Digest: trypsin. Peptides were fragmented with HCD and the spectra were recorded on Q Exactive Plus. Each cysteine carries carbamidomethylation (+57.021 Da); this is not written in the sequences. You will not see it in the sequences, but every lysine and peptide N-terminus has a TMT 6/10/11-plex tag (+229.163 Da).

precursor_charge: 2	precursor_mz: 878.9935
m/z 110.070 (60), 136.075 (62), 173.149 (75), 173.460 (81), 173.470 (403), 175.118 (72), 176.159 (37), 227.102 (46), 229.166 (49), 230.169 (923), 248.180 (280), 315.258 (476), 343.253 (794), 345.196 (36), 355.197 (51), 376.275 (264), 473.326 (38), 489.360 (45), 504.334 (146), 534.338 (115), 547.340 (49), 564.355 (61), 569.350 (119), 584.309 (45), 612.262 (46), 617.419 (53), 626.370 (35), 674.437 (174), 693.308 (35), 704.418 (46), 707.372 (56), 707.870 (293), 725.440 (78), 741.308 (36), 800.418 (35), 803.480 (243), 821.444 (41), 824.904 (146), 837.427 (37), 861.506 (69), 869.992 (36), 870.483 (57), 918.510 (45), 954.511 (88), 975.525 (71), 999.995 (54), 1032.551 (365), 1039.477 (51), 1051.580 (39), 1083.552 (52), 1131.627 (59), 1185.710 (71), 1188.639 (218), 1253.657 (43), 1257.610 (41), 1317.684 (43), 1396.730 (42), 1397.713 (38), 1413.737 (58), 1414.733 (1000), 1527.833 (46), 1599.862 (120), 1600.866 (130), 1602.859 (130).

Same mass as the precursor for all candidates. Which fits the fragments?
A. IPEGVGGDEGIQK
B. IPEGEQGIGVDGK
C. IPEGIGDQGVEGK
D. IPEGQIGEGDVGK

A, i.e. IPEGVGGDEGIQK. Ion types: b and y; matched: 20 for A, 10 for B, 9 for C and 10 for D.

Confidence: confident, 99%
Labelled peaks: 227.10 PE internal; 230.17 cleaved tag; 315.26 a1; 343.25 b1; 376.28 y1; 504.33 y2; 569.35 b3; 617.42 y3; 626.37 b4; 674.44 y4; 707.87 y12^2; 725.44 b5; 803.48 y5; 869.99 prec-H2O^2; 870.48 prec-NH3^2; 918.51 y6; 954.51 b8; 975.53 y7; 1032.55 y8; 1083.55 b9; 1131.63 y9; 1188.64 y10; 1253.66 b11; 1317.68 y11; 1396.73 y12-H2O; 1397.71 y12-NH3; 1414.73 y12